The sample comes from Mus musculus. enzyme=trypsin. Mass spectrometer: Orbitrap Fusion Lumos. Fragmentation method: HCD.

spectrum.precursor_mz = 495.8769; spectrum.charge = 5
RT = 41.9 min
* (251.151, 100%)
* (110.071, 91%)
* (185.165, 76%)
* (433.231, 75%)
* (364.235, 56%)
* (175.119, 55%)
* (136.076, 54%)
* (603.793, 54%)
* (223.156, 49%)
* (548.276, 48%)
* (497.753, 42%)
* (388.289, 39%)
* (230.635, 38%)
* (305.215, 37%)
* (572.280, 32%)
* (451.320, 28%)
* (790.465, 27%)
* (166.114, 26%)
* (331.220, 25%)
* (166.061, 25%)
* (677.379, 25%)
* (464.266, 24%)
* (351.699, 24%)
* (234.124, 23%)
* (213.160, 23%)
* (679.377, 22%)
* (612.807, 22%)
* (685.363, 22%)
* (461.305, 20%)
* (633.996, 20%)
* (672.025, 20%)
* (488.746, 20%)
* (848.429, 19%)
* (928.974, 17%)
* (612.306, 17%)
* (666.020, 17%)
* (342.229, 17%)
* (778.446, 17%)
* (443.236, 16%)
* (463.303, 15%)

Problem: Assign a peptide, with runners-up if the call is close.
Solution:
#1 VILHLK[TMTpro]EDQTEYLEERR | firm

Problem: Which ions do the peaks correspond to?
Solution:
ion	m/z
immonium H	110.07
immonium Y	136.08
y2++	166.11
y1+	175.12
a2+	185.17
b2+	213.16
internal LH-CO	223.16
y3++	230.64
internal LH	251.15
cleaved tag	305.22
y2+	331.22
y5++	351.70
internal ILH	364.24
y6++	433.23
y3-NH3+	443.24
b4+	463.30
y7-H2O++	488.75
y7++	497.75
y8++	548.28
y4-NH3+	572.28
y9-NH3++	603.79
y9++	612.31
y9++ isotope	612.81
y12+++	634.00
internal K[TMTpro]ED	677.38
y5-NH3+	685.36
internal LK[TMTpro]ED	790.47
y6-NH3+	848.43

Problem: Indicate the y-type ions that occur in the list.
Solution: y1, y2, y3, y5, y6, y7, y8, y9 and y12.

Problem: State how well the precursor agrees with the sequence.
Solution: By calculation the m/z is 495.8764, which means an error of +1.1 ppm.